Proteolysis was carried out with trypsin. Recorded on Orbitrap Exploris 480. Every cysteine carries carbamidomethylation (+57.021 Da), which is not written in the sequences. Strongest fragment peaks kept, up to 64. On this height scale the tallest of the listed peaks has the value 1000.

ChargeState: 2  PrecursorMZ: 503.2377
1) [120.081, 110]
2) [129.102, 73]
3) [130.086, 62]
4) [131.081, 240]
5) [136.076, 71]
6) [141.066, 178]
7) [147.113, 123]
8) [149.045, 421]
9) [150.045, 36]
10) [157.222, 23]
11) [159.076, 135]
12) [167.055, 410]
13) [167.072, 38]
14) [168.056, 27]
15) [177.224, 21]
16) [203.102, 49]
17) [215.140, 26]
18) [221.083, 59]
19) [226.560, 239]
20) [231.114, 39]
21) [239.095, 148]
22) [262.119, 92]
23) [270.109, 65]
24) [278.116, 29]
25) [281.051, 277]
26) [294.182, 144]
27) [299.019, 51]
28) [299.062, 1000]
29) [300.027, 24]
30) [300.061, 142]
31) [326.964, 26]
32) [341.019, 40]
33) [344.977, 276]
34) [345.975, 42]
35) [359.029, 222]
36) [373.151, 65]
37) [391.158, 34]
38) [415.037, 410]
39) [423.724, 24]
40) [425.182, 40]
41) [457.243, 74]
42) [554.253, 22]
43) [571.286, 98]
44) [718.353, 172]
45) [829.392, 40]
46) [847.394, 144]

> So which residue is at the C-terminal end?
K, lysine.

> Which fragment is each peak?
147.11: y1; 294.18: y2; 457.24: y3; 571.29: y4; 718.35: y5; 847.39: y6; 159.08: b2; 129.10: y1-H2O; 130.09: y1-NH3; 554.25: y4-NH3; 829.39: y6-H2O; 141.07: b2-H2O; 270.11: b3-H2O; 131.08: a2; 373.15: int. EFN-H2O; 391.16: int. EFN; 425.18: int. FNY; 120.08: Imm-F; 136.08: Imm-Y

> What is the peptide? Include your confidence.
{"GTEFNYFK": 0.99}

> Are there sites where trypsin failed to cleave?
None were missed.

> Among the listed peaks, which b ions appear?
b2.